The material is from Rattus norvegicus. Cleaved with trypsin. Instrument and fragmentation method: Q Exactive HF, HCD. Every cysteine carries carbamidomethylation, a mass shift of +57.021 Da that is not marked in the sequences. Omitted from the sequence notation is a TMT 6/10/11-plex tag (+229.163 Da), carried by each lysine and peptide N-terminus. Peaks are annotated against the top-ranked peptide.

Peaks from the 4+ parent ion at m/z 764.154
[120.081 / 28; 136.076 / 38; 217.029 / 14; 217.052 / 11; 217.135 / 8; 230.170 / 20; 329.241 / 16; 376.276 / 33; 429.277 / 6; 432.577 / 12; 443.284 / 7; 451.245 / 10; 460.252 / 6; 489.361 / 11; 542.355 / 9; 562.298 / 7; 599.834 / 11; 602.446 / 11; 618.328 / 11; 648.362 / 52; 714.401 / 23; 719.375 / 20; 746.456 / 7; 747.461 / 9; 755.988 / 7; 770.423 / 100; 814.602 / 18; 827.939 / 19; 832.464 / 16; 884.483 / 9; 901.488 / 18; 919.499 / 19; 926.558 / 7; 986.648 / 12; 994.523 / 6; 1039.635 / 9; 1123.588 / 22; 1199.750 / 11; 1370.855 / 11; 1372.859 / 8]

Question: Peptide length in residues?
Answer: The peptide is 23 residues long.

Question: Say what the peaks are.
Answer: {"y1+ +K": 376.276, "y5++": 429.277, "y8++ +PED": 599.834, "y9++ +P": 648.362, "y9+++": 432.577, "y11++ +PF": 770.423, "y12++ +D": 827.939, "y13++ +L": 884.483, "y15++ +GY": 994.523, "b4+": 618.328, "b5+ +T": 719.375, "b6+ +L": 832.464, "b7+ +S": 919.499, "b9+ +FG": 1123.588, "b7-H2O+": 901.488, "imm F": 120.081, "imm Y": 136.076, "intact tag": 230.170}

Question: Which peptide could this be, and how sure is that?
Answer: STEATLSFGYLDPFPPEDRPEVK
Estimated confidence: 99%
Apparently also in the isolation window: VNVGDIVIIK (2+), giving b2+ 443.284, y2+ 489.361, b3+ 542.355, y3+ 602.446, b5+ 714.401, y5+ 814.602, b7+ 926.558, y7+ 986.648, b8+ 1039.635